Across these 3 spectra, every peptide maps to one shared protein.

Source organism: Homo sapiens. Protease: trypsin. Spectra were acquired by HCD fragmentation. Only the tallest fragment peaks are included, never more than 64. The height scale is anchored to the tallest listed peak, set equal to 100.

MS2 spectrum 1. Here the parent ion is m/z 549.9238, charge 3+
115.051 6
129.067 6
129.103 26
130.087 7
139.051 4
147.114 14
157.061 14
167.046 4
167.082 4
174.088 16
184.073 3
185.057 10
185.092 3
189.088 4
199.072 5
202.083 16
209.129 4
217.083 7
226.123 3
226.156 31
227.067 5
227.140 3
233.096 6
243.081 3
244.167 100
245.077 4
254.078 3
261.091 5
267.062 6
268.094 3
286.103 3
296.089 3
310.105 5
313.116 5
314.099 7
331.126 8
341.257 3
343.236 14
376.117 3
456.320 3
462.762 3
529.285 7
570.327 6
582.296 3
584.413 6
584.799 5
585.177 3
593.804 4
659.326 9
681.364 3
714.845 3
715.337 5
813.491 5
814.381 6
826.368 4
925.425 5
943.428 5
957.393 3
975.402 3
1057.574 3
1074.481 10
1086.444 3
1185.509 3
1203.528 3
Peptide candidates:
1) NSEMEN[Deamidated]ENDKIVPK, probability 95%
Matched peaks: 129.10: y1-H2O; 130.09: y1-NH3; 147.11: y1; 174.09: a2; 184.07: b2-H2O; 185.06: b2-NH3; 189.09: internal SE-CO; 199.07: internal SE-H2O; 202.08: b2; 217.08: internal SE; 226.16: y2-H2O; 227.07: internal EN[Deamidated]-H2O; 227.14: y2-NH3; 233.10: internal EM-CO; 243.08: internal EM-H2O; 244.17: y2; 245.08: internal EN[Deamidated]; 261.09: internal EM; 313.12: b3-H2O; 314.10: b3-NH3; 331.13: b3; 341.26: internal KIV; 343.24: y3; 376.12: internal MEN[Deamidated]; 456.32: y4; 462.76: y8-H2O++; 529.29: y9++; 584.41: y5; 584.80: y10-H2O++; 593.80: y10++; 659.33: y11++; 714.85: y12-H2O++; 715.34: y12-NH3++; 813.49: y7

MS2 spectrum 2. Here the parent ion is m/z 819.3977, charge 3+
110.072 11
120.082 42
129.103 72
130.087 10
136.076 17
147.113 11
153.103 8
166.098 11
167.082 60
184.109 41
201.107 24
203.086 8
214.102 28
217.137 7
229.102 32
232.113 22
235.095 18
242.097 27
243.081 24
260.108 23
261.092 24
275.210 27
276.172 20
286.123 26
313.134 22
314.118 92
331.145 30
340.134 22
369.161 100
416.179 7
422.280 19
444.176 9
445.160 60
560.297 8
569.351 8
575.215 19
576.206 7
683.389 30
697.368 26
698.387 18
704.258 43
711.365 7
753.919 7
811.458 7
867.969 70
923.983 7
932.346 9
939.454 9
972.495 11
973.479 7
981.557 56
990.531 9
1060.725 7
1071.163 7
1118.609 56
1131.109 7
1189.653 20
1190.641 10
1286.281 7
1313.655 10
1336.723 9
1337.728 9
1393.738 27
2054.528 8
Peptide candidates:
1) QMAMMEPMIGFAHGQINFFKK, probability 99%
Matched peaks: 110.07: H immonium; 120.08: F immonium; 129.10: y1-H2O; 130.09: y1-NH3; 147.11: y1; 201.11: internal PM-CO; 203.09: internal MA; 229.10: internal PM; 232.11: a2; 242.10: b2-H2O; 243.08: b2-NH3; 260.11: b2; 261.09: internal ME; 275.21: y2; 276.17: internal FK; 313.13: b3-H2O; 314.12: b3-NH3; 331.15: b3; 422.28: y3; 444.18: b4-H2O; 445.16: b4-NH3; 569.35: y4; 575.22: b5-H2O; 576.21: b5-NH3; 683.39: y5; 697.37: y12++; 704.26: b6-H2O; 753.92: y13++; 867.97: y15++; 923.98: y16-NH3++; 932.35: b8-H2O; 981.56: y8; 1118.61: y9; 1189.65: y10; 1336.72: y11; 1337.73: y11 M+1; 1393.74: y12

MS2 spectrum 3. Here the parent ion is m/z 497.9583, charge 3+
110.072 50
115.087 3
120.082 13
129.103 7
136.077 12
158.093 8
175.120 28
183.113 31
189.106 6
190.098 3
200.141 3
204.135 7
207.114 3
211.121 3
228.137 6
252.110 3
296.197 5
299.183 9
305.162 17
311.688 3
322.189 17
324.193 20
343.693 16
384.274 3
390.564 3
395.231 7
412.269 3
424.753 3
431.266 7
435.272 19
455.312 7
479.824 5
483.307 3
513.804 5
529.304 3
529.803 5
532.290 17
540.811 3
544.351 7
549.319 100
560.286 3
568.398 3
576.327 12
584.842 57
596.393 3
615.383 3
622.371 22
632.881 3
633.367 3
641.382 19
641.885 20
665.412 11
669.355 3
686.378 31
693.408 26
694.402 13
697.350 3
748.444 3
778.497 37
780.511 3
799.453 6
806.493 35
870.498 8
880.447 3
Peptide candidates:
1) [Gln->pyro-Glu]-QVLAARAIHNIFR, probability 99%
Matched peaks: 110.07: H immonium; 120.08: F immonium; 158.09: y1-NH3; 175.12: y1; 183.11: a2; 200.14: internal NI-CO; 228.14: internal NI; 252.11: internal HN; 296.20: a3; 299.18: internal AAR; 305.16: y2-NH3; 311.69: b6++; 322.19: y2; 324.19: b3; 343.69: y5++; 395.23: b4; 412.27: internal LAAR; 435.27: y3; 513.80: y8++; 529.30: b10++; 532.29: y4-NH3; 540.81: y9-NH3++; 549.32: y4; 576.33: y10-NH3++; 584.84: y10++; 622.37: b6; 641.38: y11++; 641.89: y11++ M+1; 665.41: a7; 669.36: y5-NH3; 686.38: y5; 693.41: b7; 778.50: a8; 806.49: b8; 870.50: y7

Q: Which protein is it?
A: DCC-interacting protein 13-beta (APPL2, Q8NEU8).

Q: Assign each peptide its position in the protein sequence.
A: QMAMMEPMIGFAHGQINFFKK (193-213), NSEMENENDKIVPK (419-432), QVLAARAIHNIFR (519-531).

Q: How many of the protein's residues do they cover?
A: Coverage = 48/664 residues = 7%.